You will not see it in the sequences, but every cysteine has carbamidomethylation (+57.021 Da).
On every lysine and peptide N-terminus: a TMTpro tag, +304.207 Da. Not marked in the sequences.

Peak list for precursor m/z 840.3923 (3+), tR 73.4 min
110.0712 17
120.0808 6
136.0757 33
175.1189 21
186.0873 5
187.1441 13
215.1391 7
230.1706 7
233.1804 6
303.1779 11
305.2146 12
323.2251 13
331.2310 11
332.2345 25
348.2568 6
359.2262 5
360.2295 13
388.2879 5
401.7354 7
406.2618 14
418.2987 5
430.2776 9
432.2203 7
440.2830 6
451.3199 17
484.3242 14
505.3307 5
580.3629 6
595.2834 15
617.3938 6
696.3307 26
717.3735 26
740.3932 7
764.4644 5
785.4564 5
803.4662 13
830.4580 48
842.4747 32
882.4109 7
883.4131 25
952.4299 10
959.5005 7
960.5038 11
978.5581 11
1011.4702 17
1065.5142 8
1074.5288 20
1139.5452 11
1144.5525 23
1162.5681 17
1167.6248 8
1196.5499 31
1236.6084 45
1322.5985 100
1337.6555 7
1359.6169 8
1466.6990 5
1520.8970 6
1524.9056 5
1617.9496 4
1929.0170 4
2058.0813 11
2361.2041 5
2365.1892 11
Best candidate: TVN(-nh3)DLEDSYGQQWTYEQR [likely]
Observed mass: 2518.155 Da
Peak labels:
- 175.1189: y1 +R
- 303.1779: y2 +Q
- 432.2203: y3 +E
- 595.2834: y4 +Y
- 696.3307: y5 +T
- 882.4109: y6 +W
- 406.2618: b1 +T
- 505.3307: b2 +V
- 717.3735: b4 +N(-nh3)D
- 830.4580: b5 +L
- 959.5005: b6 +E
- 1074.5288: b7 +D
- 136.0757: immonium Y
- 305.2146: whole tag

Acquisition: The sample was obtained from Rattus norvegicus. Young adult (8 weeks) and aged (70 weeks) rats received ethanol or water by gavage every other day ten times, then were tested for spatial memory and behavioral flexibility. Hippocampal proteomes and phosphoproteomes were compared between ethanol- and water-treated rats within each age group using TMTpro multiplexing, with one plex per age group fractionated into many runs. Sample conditions: material: hippocampus; time: aged (70 weeks old at start); tmt mix: ethanol gavage and water gavage rats; fraction: 14. The digestion used trypsin. The mass spectrometer used for acquisition was Q Exactive HF.